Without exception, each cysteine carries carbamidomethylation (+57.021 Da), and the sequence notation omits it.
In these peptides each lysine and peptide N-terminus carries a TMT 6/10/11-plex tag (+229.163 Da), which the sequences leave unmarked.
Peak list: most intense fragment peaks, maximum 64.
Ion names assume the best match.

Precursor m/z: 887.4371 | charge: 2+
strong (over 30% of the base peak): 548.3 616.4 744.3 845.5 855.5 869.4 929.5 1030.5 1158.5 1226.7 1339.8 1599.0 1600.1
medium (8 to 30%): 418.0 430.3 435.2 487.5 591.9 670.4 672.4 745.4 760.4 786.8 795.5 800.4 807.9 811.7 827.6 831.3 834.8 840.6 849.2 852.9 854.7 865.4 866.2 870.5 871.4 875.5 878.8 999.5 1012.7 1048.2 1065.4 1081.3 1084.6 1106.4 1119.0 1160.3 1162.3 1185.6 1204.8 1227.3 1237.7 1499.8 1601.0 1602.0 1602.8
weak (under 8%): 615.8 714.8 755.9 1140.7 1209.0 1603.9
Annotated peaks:
- 616.4: b3
- 744.3: y6
- 1030.5: b7
- 1339.8: b10
- 1158.5: y10
- 929.5: b6
- 845.5: y7
- 1226.7: b9
- 548.3: y4
- 1499.8: b11
- 435.2: y3
- 800.4: b5
- 745.4: y6 isotope
- 430.3: b2
- 1140.7: y10-H2O
Match: AEWPSETPVLCQQ
Estimated confidence: 99%
Formula: C75[13C]4H121N18[15N]O25S | Calculated monoisotopic mass: 1772.8606 Da | Precursor error: -0.6 ppm | Matched intensity: 46% | Bonds covered: 8 of 12 | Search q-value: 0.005 | Precursor neutral mass: 1772.860 Da | Cleavage: one end was not made by the enzyme | Order taken from the database: A1-E2, P4-S5, P8-V9

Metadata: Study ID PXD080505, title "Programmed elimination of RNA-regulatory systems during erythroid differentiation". Species in the dataset: Homo sapiens and Mus musculus. Sample details: material: sorted blood reticulocytes; method: TMT multiplexed, SPS-MS3 with FAIMS; fraction: BPRP fraction 11. The protease used was trypsin. For these spectra the fragmentation method was CID. Low-resolution MS/MS; allow 0.5 m/z on fragment masses.